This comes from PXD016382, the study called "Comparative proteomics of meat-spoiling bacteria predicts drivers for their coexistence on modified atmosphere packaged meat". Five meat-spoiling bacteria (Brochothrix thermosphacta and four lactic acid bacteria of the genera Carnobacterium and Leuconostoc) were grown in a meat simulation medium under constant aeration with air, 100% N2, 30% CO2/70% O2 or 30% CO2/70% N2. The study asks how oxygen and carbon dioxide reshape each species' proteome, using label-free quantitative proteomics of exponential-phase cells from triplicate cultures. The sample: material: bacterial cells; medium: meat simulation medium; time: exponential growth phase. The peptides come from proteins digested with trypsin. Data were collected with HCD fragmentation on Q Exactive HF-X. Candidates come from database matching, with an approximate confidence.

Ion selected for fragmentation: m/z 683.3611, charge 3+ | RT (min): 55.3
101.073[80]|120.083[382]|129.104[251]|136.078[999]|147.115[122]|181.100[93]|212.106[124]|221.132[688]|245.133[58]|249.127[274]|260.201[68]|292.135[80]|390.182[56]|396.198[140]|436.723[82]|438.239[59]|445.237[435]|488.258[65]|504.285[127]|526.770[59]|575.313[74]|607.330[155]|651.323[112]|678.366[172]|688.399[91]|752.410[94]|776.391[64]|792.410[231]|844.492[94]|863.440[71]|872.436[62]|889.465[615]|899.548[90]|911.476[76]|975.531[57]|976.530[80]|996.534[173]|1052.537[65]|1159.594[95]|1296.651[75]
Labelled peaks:
* 101.073 = immonium Q
* 120.083 = immonium F
* 129.104 = y1-H2O
* 136.078 = immonium Y
* 147.115 = y1
* 212.106 = PN internal
* 221.132 = a2
* 245.133 = PF internal
* 249.127 = b2
* 396.198 = b3
* 436.723 = y8-NH3 2+
* 445.237 = y8 2+
* 488.258 = KDPF internal
* 526.770 = y9 2+
* 607.330 = y5
* 678.366 = y6
* 752.410 = b6
* 792.410 = y7
* 872.436 = y8-NH3
* 889.465 = y8
* 996.534 = b8
* 1052.537 = y9
* 1159.594 = b9
* 1296.651 = y11
Suggested sequence: TFFIKDPFYPNAGQQFK - very strong, 99%
Mass error: +20.1 ppm; Matched intensity: 81%; Bonds covered: 9 of 16; Residues the ladder does not order: T1-F2, I4-D6, P7-F8, G13-F16
Looks chimeric with: NFQILMDESIR, 2+, precursor 683.36. Ions: b3 390.182, y4 504.285, y7 863.440, y8 976.530